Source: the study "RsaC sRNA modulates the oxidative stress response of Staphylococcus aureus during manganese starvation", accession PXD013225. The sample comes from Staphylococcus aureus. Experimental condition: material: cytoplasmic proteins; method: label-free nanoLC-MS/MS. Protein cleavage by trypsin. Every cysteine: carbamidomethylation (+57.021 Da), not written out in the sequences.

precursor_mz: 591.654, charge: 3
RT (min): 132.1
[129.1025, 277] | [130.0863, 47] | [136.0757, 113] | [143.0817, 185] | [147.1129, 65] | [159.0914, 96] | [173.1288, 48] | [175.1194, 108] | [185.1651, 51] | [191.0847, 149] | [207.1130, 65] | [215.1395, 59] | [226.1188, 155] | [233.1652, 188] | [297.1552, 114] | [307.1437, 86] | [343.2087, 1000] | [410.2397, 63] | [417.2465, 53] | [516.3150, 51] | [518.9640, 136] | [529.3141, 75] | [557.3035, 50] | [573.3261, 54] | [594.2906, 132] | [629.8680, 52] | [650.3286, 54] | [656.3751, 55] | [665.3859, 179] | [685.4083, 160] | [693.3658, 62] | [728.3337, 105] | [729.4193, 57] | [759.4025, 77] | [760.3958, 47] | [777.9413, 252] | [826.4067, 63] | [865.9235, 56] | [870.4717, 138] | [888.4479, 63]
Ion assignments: 175.1194 is y1 | 191.0847 is a2 | 226.1188 is internal-PQ | 297.1552 is internal-PQA | 343.2087 is y5^2 | 410.2397 is internal-PQAL | 518.9640 is y13^3 | 573.3261 is y9^2 | 629.8680 is y10^2 | 656.3751 is y11-H2O^2 | 665.3859 is y11^2 | 685.4083 is y5 | 729.4193 is y12^2 | 777.9413 is y13^2
Best candidate: SMPQALFVVDPRKER
Assignment confidence: 99%
Modified residues: none
Calculated monoisotopic mass: 1771.9403 Da
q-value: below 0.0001
Precursor neutral mass: 1771.940 Da